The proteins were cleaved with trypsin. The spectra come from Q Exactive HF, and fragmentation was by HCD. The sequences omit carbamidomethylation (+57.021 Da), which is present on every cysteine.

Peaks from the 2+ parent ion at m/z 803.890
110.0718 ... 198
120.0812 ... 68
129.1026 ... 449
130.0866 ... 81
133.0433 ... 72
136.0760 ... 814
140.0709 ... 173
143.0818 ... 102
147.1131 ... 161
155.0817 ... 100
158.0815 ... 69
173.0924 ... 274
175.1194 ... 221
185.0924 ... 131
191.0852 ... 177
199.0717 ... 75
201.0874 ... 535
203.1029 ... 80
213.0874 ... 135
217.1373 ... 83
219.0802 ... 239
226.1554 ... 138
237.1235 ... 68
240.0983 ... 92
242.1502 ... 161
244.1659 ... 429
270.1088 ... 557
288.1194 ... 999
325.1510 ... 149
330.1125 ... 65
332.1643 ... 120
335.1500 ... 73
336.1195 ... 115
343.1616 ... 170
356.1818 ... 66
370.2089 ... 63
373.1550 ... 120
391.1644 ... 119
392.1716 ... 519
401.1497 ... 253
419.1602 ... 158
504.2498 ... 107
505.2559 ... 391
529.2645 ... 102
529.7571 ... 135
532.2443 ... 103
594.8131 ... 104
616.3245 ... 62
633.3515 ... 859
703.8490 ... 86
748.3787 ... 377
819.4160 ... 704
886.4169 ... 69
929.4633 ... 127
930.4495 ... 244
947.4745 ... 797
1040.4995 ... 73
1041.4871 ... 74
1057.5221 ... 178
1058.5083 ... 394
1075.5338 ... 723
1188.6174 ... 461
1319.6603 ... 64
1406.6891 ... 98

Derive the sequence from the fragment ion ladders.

Given a precursor m/z of 803.890 and a charge of 2+, the neutral mass equals 1605.765 Da.

y series, read from the C-terminus, starting from water plus a proton (19.018):
y1 175.1194: +156.1016 = R
y2 335.1500: +160.0306 = C(+57.02)
y3 392.1716: +57.0216 = G
y4 505.2559: +113.0843 = L/I
y5 633.3515: +128.0956 = K
y6 748.3787: +115.0272 = D
y7 819.4160: +71.0373 = A
y8 947.4745: +128.0585 = Q
y9 1075.5338: +128.0593 = Q
y10 1188.6174: +113.0836 = L/I
y11 1319.6603: +131.0429 = M
y12 1406.6891: +87.0288 = S
Whole peptide (MH+) minus the last y ion: 200.08 = possibly A + E

b series, reading in from the N-terminus, initial value a proton (1.007):
b2 201.0874: +200.0801 = possibly A + E
b3 288.1194: +87.0320 = S
b4 419.1602: +131.0408 = M
b5 532.2443: +113.0841 = L/I

Combined: <200.0801>SMLQQADKLGCR. These steps give only the mass of each gap. L stands for leucine or isoleucine, which have the same mass.

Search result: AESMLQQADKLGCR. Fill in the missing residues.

Gap 200.0801 -> AE (200.080)
Calculated mass 1605.760 Da; observed 1605.765 Da.

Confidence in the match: very high
Assignments: 133.0433 (immonium C(cam)) | 173.0924 (a2) | 175.1194 (y1) | 191.0852 (int(SM-28)) | 201.0874 (b2) | 219.0802 (int(SM)) | 242.1502 (int(LQ)) | 270.1088 (b3-18) | 288.1194 (b3) | 332.1643 (int(SML)) | 335.1500 (y2) | 370.2089 (int(LQQ)) | 391.1644 (a4) | 392.1716 (y3) | 401.1497 (b4-18) | 419.1602 (b4) | 504.2498 (a5) | 505.2559 (y4) | 529.2645 (y9-18^2) | 529.7571 (y9-17^2) | 532.2443 (b5) | 594.8131 (y10^2) | 616.3245 (y5-17) | 633.3515 (y5) | 703.8490 (y12^2) | 748.3787 (y6) | 819.4160 (y7) | 929.4633 (y8-18) | 930.4495 (y8-17) | 947.4745 (y8) | 1057.5221 (y9-18) | 1058.5083 (y9-17) | 1075.5338 (y9) | 1188.6174 (y10) | 1319.6603 (y11) | 1406.6891 (y12)